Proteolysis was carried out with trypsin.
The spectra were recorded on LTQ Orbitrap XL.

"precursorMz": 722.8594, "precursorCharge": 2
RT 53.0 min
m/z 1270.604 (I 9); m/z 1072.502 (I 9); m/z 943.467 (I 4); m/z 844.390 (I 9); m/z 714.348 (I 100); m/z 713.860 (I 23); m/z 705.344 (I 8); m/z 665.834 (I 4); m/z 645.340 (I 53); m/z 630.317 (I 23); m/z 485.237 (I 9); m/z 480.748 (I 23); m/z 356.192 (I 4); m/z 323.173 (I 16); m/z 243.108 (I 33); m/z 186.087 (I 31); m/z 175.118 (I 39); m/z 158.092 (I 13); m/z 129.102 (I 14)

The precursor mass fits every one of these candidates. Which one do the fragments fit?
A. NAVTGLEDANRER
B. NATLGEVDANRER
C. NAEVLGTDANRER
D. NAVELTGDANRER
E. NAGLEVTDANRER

The answer is NAGLEVTDANRER, option E.

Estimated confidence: very strong
Peak annotations:
| m/z | ion |
|---|---|
| 714.35 | p-NH3²⁺ |
| 645.34 | y5 |
| 175.12 | y1 |
| 243.11 | b3 |
| 186.09 | b2 |
| 630.32 | y11²⁺ |
| 480.75 | y8²⁺ |
| 713.86 | p-H2O²⁺ |
| 158.09 | a2 |
| 844.39 | y7-NH3 |
| 1072.50 | y9-NH3 |
| 485.24 | b5 |
| 1270.60 | b12 |
| 356.19 | b4 |
| 665.83 | y12²⁺ |
| 943.47 | y8-NH3 |